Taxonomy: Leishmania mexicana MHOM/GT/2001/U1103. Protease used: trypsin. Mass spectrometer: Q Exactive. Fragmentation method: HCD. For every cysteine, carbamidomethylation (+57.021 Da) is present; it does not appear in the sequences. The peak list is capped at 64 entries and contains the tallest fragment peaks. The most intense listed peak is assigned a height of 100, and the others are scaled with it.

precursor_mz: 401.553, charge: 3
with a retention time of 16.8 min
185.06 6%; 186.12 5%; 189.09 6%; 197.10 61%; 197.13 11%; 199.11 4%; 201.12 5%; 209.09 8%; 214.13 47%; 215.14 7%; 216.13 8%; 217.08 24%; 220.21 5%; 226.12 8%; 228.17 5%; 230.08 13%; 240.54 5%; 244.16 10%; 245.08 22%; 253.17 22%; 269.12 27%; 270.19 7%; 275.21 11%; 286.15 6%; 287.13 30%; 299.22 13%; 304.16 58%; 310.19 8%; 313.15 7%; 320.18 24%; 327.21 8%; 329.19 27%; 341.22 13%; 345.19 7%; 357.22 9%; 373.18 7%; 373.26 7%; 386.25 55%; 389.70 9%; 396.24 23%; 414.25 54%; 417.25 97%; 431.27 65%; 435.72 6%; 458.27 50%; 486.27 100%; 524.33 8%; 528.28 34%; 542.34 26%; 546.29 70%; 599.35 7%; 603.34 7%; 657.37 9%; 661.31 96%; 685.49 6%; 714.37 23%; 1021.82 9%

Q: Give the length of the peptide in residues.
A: Residue count: 10.

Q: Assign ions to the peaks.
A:
mz,ion
304.16,y2
417.25,y3
546.29,y4
661.31,y5
214.13,b2
327.21,b3
414.25,b4
542.34,b5
657.37,b6
329.19,b6^2
286.15,y2-H2O
287.13,y2-NH3
528.28,y4-H2O
486.27,y8-H2O^2
197.10,b2-NH3
310.19,b3-NH3
396.24,b4-H2O
524.33,b5-H2O
320.18,b6-H2O^2
299.22,a3
386.25,a4
201.12,int. LS
216.13,int. SK
217.08,int. DE-CO
245.08,int. DE
270.19,int. RL
357.22,int. RLS

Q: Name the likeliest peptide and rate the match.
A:
1) GRLSKDEIER [0.99]